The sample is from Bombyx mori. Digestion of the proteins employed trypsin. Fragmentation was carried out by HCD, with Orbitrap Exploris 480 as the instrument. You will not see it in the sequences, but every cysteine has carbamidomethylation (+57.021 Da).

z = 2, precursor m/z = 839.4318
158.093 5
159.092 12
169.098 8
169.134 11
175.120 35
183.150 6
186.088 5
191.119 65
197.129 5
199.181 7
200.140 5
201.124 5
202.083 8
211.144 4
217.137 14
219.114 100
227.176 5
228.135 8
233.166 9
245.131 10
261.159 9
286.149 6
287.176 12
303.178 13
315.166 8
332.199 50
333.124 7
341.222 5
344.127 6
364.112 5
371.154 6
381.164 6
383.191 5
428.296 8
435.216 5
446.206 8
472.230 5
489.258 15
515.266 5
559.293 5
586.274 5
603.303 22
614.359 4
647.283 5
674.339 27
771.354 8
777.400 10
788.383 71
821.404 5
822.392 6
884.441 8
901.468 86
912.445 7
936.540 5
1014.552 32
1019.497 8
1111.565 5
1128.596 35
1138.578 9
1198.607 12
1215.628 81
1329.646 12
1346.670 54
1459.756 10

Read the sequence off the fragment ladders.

The precursor has m/z 839.4318 and charge 2+, which gives a neutral mass of 1676.849 Da.

y series, C-terminal end first, starting from the mass of water plus a proton (19.018):
y1 175.120: +156.102 = R
y2 303.178: +128.058 = Q
y3 489.258: +186.080 = W
y4 603.303: +114.045 = N
y5 674.339: +71.036 = A
y6 788.383: +114.044 = N
y7 901.468: +113.085 = L/I
y8 1014.552: +113.084 = L/I
y9 1128.596: +114.044 = N
y10 1215.628: +87.032 = S
y11 1346.670: +131.042 = M
y12 1459.756: +113.086 = L/I
Step from the final y ion to the whole peptide (MH+): 218.10 = a gap consistent with A + F

b series | from N-terminus | start H+ (1.007):
b2 219.114: +218.107 = a gap consistent with A + F
b3 332.199: +113.085 = L/I
b ion 777.400: +445.201 = a stretch that the mass alone does not identify

Together the steps give {218.107}LMSNLLNANWQR, with each open stretch written as its mass. Any L could be I.

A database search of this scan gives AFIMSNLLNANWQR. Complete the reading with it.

The gap of 218.107 is AF, calculated 218.106.
Total: 1676.846 Da calculated, 1676.849 Da from the precursor.

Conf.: confident, 99%
Ion assignments: y1-NH3 (158.093); imm W (159.092); y1 (175.120); internal NA (186.088); a2 (191.119); internal LL-CO (199.181); internal NL-CO (200.140); internal SN (202.083); internal IM-CO (217.137); b2 (219.114); internal LL (227.176); internal NL (228.135); internal FI-CO (233.166); internal IM (245.131); internal FI (261.159); y2-NH3 (286.149); y2 (303.178); internal SNL (315.166); b3 (332.199); internal MSN (333.124); internal NLL (341.222); internal IMSN (446.206); y3-NH3 (472.230); y3 (489.258); y4-NH3 (586.274); y4 (603.303); b6-NH3 (647.283); y5 (674.339); y6-NH3 (771.354); b7 (777.400); y6 (788.383); y7-NH3 (884.441); y7 (901.468); y8 (1014.552); y9-NH3 (1111.565); y9 (1128.596); y10-NH3 (1198.607); y10 (1215.628); y11-NH3 (1329.646); y11 (1346.670); y12 (1459.756)